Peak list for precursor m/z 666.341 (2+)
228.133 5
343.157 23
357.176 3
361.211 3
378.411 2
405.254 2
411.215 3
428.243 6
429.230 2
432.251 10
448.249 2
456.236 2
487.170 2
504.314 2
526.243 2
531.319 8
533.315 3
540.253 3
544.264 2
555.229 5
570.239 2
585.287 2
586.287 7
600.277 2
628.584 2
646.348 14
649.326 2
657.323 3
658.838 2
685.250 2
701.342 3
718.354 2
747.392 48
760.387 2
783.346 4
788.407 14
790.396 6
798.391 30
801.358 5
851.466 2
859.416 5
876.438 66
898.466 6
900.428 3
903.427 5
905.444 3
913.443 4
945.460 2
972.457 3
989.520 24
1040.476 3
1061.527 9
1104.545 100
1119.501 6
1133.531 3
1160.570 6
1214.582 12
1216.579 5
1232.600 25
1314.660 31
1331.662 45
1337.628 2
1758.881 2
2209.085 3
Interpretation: VQDLETDVASVR
How sure: 99%
Explained intensity: 60% | Bond coverage: 9 of 11 | Taxon: Periconia digitata | Precursor neutral mass: 1330.667 Da | Residues the ladder does not order: S10-R12
Marked peaks:
228.13 b2
343.16 b3
357.18 internal-QDL
361.21 y3
432.25 y4
456.24 b4
531.32 y5
544.26 y10-17(2+)
585.29 b5
646.35 y6
657.32 parent-18(2+)
747.39 y7
783.35 b7-18
801.36 b7
859.42 y8-17
876.44 y8
900.43 b8
989.52 y9
1040.48 b10-18
1104.55 y10
1214.58 y11-18
1232.60 y11

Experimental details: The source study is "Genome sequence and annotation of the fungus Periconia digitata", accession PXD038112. Sample species: Periconia digitata. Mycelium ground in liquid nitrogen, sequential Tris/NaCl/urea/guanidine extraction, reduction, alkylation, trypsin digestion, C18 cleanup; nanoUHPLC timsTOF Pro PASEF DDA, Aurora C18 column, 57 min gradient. The sample: strain: Y3 (CNCM I-4278); material: mycelium. Digest: trypsin. The data come from timsTOF Pro.